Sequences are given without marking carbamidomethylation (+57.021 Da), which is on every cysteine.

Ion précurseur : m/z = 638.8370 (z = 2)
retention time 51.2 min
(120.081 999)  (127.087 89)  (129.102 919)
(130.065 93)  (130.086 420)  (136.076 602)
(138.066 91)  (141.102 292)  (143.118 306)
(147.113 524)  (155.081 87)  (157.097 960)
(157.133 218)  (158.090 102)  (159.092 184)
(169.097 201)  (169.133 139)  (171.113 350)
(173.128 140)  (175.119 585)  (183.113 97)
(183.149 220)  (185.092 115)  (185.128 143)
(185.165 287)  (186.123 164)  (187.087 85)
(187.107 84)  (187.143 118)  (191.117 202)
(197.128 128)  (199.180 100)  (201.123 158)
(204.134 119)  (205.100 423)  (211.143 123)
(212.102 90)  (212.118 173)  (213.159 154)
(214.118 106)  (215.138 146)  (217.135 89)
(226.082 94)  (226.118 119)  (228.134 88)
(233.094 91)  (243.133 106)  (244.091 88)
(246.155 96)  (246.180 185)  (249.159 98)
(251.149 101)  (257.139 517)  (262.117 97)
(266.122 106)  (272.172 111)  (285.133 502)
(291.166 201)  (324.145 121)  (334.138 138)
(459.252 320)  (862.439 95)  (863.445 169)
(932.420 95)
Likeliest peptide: HFGFTVENVVK
Chance of being right: 90%
Modified residues: none | Elemental formula: C60H89N15O16 | Theoretical neutral mass: 1275.6612 Da | Precursor neutral mass: 1275.659 Da | Residues the ladder does not order: H1-F2, G3-N8
Assigned peaks:
* 147.113 = y1
* 246.180 = y2
* 285.133 = b2
* 932.420 = b8
* 129.102 = y1-18
* 130.086 = y1-17
* 459.252 = y8-18^2
* 324.145 = b3-18
* 257.139 = a2
* 120.081 = immonium F

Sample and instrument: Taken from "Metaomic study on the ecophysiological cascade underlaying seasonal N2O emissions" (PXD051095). Sample conditions: organism: wastewater treatment plant microbial community; extract: total protein, tryptic peptides. The protein sample was treated with trypsin for digestion. Setup: Q Exactive Plus, HCD.